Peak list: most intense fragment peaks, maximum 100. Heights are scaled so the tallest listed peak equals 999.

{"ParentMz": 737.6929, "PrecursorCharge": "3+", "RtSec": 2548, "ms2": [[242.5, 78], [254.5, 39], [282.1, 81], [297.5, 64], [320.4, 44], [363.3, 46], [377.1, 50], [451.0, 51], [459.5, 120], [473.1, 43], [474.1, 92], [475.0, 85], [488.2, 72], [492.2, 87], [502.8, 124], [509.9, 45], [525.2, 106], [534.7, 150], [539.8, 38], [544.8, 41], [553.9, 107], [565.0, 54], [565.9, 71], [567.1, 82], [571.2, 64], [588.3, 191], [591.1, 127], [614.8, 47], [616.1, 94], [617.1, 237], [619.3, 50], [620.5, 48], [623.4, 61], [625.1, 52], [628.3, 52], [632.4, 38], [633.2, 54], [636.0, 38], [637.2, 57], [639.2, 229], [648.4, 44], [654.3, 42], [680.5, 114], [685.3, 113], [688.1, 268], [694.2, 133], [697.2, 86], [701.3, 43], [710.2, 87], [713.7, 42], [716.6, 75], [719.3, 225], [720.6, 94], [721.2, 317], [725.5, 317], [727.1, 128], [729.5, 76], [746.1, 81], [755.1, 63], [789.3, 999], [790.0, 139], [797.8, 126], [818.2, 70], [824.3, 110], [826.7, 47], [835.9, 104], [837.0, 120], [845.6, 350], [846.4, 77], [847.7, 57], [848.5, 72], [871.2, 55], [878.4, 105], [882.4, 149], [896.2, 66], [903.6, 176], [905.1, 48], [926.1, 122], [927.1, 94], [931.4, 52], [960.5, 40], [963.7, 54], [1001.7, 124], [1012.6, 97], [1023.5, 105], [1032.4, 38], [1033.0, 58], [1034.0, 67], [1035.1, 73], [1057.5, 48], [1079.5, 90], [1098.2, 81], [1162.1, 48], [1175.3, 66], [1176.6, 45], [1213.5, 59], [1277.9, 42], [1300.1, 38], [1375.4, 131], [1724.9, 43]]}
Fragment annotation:
539.8: y9²⁺
1175.3: y10
588.3: y10²⁺
639.2: y11²⁺
1375.4: y12
688.1: y12²⁺
459.5: y12³⁺
789.3: y14²⁺
903.6: y16²⁺
567.1: b10²⁺
633.2: y5-NH3
818.2: b7-H2O
616.1: b5-H2O or b11-H2O²⁺
721.2: y6 or b6
746.1: y13²⁺ or b13²⁺
837.0: b15-H2O²⁺ or y15-H2O²⁺
845.6: b15²⁺ or y15²⁺
Assignment: EYLDLSDVTPDELAEKMSR (99%)
Mods: none | Elemental formula: C94H151N23O36S | Monoisotopic mass: 2210.0413 Da | Mass error: +7.0 ppm | Bonds covered: 6 of 18 | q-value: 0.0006 | Source protein: Phenylalanine--tRNA ligase beta subunit (pheT, A0A2T5IKM8) | Protein's organism: Trichococcus patagoniensis

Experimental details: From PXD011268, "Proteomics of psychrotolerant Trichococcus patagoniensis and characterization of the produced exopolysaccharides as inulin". Material from Trichococcus patagoniensis was analysed. The study examines cold adaptation in the psychrotolerant bacterium Trichococcus patagoniensis, which grows best at 30 °C but can grow below 0 °C and produces exopolysaccharide in the cold. Proteomes of cells grown at 0 °C and 30 °C were compared in quadruplicate cultures. Each sample was split into 4 gel slices, and the exopolysaccharide was characterised. Conditions of this sample: strain: DSM 18806T; material: cells; treatment: growth at 30 °C; extract: French press lysate, in-gel tryptic digest; fraction: gel slice a. Protease used: trypsin. Fragmentation by CID; spectra measured on LTQ Orbitrap. MS2 resolution: low (0.5 m/z tolerance).